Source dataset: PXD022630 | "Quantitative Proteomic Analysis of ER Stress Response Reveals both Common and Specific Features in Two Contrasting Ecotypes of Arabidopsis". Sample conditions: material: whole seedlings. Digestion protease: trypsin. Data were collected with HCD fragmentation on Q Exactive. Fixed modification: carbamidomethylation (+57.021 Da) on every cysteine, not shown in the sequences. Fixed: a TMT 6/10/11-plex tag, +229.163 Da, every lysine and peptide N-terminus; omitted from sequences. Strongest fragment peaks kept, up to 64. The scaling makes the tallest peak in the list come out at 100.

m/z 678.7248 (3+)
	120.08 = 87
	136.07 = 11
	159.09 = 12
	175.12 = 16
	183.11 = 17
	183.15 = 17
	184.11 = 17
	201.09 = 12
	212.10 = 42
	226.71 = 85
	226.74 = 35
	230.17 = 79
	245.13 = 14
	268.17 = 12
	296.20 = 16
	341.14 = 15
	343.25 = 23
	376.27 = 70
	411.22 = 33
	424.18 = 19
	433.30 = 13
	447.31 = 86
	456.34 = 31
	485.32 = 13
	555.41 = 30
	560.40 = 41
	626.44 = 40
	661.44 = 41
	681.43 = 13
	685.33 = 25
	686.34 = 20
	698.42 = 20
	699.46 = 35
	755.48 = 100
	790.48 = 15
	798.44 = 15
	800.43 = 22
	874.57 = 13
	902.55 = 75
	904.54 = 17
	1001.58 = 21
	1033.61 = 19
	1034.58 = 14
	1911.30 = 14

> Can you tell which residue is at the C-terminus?
Lysine (K)

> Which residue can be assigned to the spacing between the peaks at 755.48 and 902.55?
For a gap of 147.07, the match is phenylalanine (F), with residue mass 147.07.

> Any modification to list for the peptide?
None to report.

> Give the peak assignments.
  376.27 y1 +K
  447.31 y2 +A
  560.40 y3 +L
  661.44 y4 +T
  790.48 y5 +E
  904.54 y6 +N
  1001.58 y7 +P
  343.25 b1 +L
  456.34 b2 +L
  555.41 b3 +V
  626.44 b4 +A
  755.48 b5 +E
  902.55 b6 +F
  1033.61 b7 +M
  874.57 a6
  184.11 internal PN-CO
  201.09 internal AE
  212.10 internal PN
  341.14 internal PNE
  120.08 Imm-F
  230.17 intact tag

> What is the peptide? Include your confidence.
{"LLVAEFMPNETLAK": "99%"}

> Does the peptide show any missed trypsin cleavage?
None were missed.

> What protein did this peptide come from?
Serine/threonine-protein kinase BSK4 (BSK4, F4HU55), residues 126 to 139 (other genes whose proteins hold it: 6).